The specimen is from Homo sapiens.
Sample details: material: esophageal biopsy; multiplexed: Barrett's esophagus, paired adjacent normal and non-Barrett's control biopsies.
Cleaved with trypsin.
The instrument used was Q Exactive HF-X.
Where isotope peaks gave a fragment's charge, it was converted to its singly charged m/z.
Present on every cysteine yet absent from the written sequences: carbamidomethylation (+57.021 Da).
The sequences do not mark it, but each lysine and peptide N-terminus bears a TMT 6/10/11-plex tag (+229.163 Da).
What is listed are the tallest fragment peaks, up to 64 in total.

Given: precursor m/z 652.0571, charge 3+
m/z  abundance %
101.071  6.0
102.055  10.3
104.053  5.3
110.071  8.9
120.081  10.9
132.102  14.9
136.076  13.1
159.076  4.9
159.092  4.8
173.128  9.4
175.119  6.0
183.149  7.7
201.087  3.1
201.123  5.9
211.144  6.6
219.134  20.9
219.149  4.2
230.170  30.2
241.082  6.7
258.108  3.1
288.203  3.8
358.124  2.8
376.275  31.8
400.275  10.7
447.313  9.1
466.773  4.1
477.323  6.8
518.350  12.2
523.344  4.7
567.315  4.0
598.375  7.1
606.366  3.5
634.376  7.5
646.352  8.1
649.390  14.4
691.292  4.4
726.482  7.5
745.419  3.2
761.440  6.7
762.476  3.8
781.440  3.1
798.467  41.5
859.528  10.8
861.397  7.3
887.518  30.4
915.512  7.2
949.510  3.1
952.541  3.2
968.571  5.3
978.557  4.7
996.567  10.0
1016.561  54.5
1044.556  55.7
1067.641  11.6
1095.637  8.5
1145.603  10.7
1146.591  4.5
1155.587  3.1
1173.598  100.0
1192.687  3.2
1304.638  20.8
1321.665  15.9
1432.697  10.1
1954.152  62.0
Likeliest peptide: LRPSDPTVPLMAAK
Estimated probability: 99%
Modified residues: only the fixed ones
Elemental formula: C82[13C]8H154N20[15N]2O23S
Precursor error: +0.4 ppm
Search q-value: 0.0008
From protein: Tetratricopeptide repeat protein 7A (TTC7A, Q9ULT0)
Peak assignments:
1954.152 precursor
798.467 b5
376.275 y1
230.170 cleaved tag
649.390 y4
518.350 y3
1067.641 a8
859.528 y6
996.567 b7
447.313 y2
1095.637 b8
104.053 immonium M
968.571 a7
978.557 b7-H2O
762.476 y5
1192.687 b9
745.419 b12-H2O++
781.440 b5-NH3